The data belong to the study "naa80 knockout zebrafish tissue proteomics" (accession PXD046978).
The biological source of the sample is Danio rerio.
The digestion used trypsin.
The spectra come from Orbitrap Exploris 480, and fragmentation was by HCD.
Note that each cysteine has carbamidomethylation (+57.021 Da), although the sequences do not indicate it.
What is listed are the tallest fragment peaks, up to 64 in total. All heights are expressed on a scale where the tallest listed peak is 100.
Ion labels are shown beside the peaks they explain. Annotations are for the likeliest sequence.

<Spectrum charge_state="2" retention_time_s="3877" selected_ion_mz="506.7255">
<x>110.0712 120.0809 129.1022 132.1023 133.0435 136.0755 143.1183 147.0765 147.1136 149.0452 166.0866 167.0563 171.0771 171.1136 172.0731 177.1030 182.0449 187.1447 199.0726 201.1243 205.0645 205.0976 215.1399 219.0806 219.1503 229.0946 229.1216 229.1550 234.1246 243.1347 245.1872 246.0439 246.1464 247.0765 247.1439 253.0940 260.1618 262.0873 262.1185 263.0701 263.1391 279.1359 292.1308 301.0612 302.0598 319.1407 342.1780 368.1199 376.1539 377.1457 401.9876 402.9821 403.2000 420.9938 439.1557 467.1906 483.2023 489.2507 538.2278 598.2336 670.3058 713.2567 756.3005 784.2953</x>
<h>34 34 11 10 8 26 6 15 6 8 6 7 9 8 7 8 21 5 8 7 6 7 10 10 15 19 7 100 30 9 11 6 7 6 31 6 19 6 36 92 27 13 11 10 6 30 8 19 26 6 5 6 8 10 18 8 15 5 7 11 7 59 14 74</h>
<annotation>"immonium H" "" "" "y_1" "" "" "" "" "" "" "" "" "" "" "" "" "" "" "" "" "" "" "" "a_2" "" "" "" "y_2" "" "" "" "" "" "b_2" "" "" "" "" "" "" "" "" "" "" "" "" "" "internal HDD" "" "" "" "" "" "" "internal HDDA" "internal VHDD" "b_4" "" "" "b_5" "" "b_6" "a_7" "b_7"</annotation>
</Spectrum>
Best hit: DMVHDDAPL
Assignment confidence: very high
Modified residues: none
Formula: C42H65N11O16S
Mass error: +3.3 ppm
Intensity explained: 35%
Peptide ends: one end was not made by the enzyme